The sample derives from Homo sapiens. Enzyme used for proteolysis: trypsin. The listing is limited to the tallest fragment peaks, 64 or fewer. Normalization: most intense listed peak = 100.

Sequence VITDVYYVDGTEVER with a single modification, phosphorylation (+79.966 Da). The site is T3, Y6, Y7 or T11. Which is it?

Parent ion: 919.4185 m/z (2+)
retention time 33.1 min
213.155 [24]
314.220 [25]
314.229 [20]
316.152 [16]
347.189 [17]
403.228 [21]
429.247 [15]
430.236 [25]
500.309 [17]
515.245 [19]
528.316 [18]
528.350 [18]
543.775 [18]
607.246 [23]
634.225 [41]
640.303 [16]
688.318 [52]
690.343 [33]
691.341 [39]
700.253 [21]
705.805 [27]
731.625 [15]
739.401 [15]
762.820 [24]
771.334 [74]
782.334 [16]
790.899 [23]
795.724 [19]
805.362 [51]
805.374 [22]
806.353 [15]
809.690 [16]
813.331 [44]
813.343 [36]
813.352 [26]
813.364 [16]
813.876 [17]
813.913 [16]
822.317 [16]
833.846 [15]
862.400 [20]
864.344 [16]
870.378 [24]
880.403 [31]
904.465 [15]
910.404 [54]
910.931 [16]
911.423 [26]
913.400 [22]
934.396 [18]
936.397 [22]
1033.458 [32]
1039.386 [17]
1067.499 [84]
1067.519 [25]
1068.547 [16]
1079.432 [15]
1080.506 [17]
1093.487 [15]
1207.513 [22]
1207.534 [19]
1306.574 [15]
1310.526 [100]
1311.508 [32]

Judged by b6+ at 771.334 and y9+ at 1067.499, the fit is to Y6 and not to Y7. Y6 fits y12++ at 762.820 and y10+ at 1310.526; the alternative, T3, fails to. ion(s): y6+ at 690.343, b6+ at 771.334 and y9+ at 1067.499 | fits: Y6 | does not fit: T11. Site assignment: Y6 (VITDVY[Phospho]YVDGTEVER).

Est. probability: 99%
Annotated peaks:
internal TDV: 316.152
y3+: 403.228
y4-NH3+: 515.245
y6+: 690.343
y12++: 762.820
b6+: 771.334
y7+: 805.374
y13++: 813.343
precursor-H2O++: 910.404
b7+: 934.396
b8+: 1033.458
y9+: 1067.499
b11+: 1306.574
y10+: 1310.526